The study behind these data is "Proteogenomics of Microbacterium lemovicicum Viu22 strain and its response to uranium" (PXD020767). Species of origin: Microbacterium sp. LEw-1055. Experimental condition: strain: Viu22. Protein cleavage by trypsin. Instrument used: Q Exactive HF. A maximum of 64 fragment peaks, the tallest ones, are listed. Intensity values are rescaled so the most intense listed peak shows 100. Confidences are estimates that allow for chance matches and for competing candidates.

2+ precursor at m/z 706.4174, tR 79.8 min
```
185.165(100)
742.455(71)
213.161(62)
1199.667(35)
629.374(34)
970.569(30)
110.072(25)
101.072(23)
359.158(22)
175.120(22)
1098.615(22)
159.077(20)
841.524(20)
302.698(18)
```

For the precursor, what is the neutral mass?
A neutral mass of 1410.820 Da follows from (m/z − 1.00728) × 2.

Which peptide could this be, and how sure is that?
VITGAEVIALQAAR (confidence 99%)

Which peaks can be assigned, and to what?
[(175.120, "y1"), (629.374, "y6"), (742.455, "y7"), (841.524, "y8"), (970.569, "y9"), (1098.615, "y11"), (1199.667, "y12"), (213.161, "b2"), (185.165, "a2"), (159.077, "internal TG"), (359.158, "internal TGAE"), (101.072, "Q immonium")]

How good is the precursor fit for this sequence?
theoretical_mz=706.4170; error=+0.6 ppm.